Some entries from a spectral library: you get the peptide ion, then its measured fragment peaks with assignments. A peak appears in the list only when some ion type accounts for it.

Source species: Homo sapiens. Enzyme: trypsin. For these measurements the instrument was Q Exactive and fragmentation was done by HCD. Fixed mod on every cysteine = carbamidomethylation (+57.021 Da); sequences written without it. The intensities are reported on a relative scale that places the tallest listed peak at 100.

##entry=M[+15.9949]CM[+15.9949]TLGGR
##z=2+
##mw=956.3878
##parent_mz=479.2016
"mass","I","Ion"
"112.087","5","imm R-NH3"
"158.092","7","y(1)-NH3"
"175.119","25","y(1)"
"232.139","7","y(2)"
"289.162","100","y(3)"
"308.073","29","b(2)"
"402.246","47","y(4)"
"405.683","8","y(7)++"
"447.202","27","precursor-CH4SO++"
"485.282","14","y(5)-H2O"
"503.293","89","y(5)"
"586.330","67","y(6)-CH4SO"
"632.320","6","y(6)-H2O"
"650.329","54","y(6)"
"746.363","29","y(7)-CH4SO"
"810.359","20","y(7)"
Estimated confidence: firm, 99%

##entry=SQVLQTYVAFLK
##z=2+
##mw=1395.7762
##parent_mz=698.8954
"mass","I","Ion"
"120.081","17","imm F"
"129.102","18","y(1)-H2O"
"130.086","4","y(1)-NH3"
"136.076","13","imm Y"
"147.113","13","y(1)"
"199.072","4","b(2)-NH3"
"216.098","100","b(2)"
"260.197","5","y(2)"
"297.156","3","b(3)-H2O"
"315.166","24","b(3)"
"407.266","4","y(3)"
"478.302","12","y(4)"
"577.371","3","y(5)"
"740.434","11","y(6)"
"841.479","15","y(7)"
"951.526","3","y(8)-H2O"
"952.514","4","y(8)-NH3"
"969.540","20","y(8)"
"1082.623","23","y(9)"
"1181.688","11","y(10)"
Estimated confidence: firm, 99%

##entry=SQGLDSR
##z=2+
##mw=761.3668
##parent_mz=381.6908
"mass","I","Ion"
"158.092","3","y(1)-NH3"
"175.119","8","y(1)"
"188.103","3","a(2)"
"198.087","3","b(2)-H2O"
"199.071","6","b(2)-NH3"
"216.098","22","b(2)"
"244.141","2","y(2)-H2O"
"245.125","4","a(3)"
"256.093","3","b(3)-NH3"
"262.151","81","y(2)"
"273.119","5","b(3)"
"286.140","2","int GLD"
"329.169","6","y(6)-H2O++"
"360.151","4","y(3)-NH3"
"377.178","14","y(3)"
"490.262","5","y(4)"
"529.272","2","y(5)-H2O"
"530.257","3","y(5)-NH3"
"547.283","100","y(5)"
"658.314","25","y(6)-NH3"
Estimated confidence: firm, 99%

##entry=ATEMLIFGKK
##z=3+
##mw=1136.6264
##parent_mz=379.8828
"mass","I","Ion"
"102.055","9","imm E"
"104.053","9","imm M"
"120.081","28","imm F"
"129.102","60","y(1)-H2O"
"130.086","11","y(1)-NH3"
"145.097","35","a(2)"
"147.113","17","y(1)"
"155.081","10","b(2)-H2O"
"173.092","19","b(2)"
"186.124","31","int GK"
"199.180","17","int LI-CO"
"203.103","29","int TE-CO"
"213.087","8","int TE-H2O"
"217.137","15","int ML-CO"
"227.175","8","int LI"
"231.098","30","int TE"
"233.095","17","int EM-CO"
"240.152","8","y(4)++"
"243.080","4","int EM-H2O"
"245.132","9","int ML"
"261.090","14","int EM"
"275.208","12","y(2)"
"284.124","14","b(3)-H2O"
"302.135","14","b(3)"
"314.218","3","y(3)-H2O"
"332.229","38","y(3)"
"333.192","15","int FGK"
"344.126","4","int TEM-H2O"
"356.163","8","int EML-H2O"
"358.214","3","int MLI"
"362.138","12","int TEM"
"374.174","5","int EML"
"415.165","8","b(4)-H2O"
"418.755","5","y(7)++"
"433.176","6","b(4)"
"461.288","3","y(4)-H2O"
"474.272","12","y(8)-H2O++"
"475.222","3","int TEML"
"479.297","100","y(4)"
"528.248","9","b(5)-H2O"
"592.381","49","y(5)"
"705.464","42","y(6)"
"836.505","32","y(7)"
"965.540","4","y(8)"
Estimated confidence: firm, 99%

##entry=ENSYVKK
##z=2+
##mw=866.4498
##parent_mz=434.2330
"mass","I","Ion"
"102.055","25","a(1)"
"129.102","100","y(1)-H2O"
"130.086","35","y(1)-NH3"
"136.076","47","imm Y"
"147.113","50","y(1)"
"226.082","28","b(2)-H2O"
"227.066","4","b(2)-NH3"
"244.093","6","b(2)"
"257.197","13","y(2)-H2O"
"275.208","35","y(2)"
"313.114","14","b(3)-H2O"
"369.708","5","y(6)++"
"374.276","28","y(3)"
"425.226","73","precursor-H2O++"
"476.179","11","b(4)-H2O"
"537.339","26","y(4)"
"624.371","53","y(5)"
"721.352","4","b(6)"
"738.411","7","y(6)"
Estimated confidence: firm, 99%